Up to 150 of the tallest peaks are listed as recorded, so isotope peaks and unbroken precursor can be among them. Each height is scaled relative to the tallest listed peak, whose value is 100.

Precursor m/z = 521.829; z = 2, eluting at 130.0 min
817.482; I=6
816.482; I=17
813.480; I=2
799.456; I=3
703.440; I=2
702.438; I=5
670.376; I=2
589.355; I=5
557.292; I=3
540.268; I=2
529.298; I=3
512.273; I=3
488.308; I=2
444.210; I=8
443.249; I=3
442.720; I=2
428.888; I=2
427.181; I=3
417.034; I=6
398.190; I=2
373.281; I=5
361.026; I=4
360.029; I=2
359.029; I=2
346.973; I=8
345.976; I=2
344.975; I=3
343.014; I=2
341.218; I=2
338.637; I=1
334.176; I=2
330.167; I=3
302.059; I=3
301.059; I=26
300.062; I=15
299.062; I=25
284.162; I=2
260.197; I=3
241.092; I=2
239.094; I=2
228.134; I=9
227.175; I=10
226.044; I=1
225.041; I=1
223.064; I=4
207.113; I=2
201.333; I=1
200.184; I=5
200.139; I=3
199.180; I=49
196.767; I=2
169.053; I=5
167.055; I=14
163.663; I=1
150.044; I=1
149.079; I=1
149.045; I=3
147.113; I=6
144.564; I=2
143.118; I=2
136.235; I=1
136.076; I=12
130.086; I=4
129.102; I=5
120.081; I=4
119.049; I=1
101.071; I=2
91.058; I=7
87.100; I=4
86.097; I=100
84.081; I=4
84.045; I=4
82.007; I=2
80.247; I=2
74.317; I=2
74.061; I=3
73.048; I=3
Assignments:
mz,ion
147.113,y1 +K
260.197,y2 +L
373.281,y3 +L
488.308,y4 +D
589.355,y5 +T
702.438,y6 +L
816.482,y7 +N
227.175,b2 +LI
341.218,b3 +N
670.376,b6 +LTD
129.102,y1-H2O
130.086,y1-NH3
799.456,y7-NH3
199.180,a2
200.139,int IN-CO
228.134,int IN
330.167,int LTD
443.249,int LTDL
444.210,int NLTD
74.061,imm T
84.081,imm K-NH3
86.097,imm L/I
87.100,imm L/I isotope
200.184,a2 isotope
703.440,y6 isotope
817.482,y7 isotope
Match: LINLTDLLK
Confidence: tentative, 50%
Not ruled out: LINLTDILK [tentative, 50%]
Measured neutral mass: 1041.643 Da

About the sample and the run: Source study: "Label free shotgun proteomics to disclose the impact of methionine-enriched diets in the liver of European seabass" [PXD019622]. Source species: Dicentrarchus labrax. The sample: material: liver; time: 85 days of feeding. Enzyme used for proteolysis: trypsin. Data were collected on Q Exactive.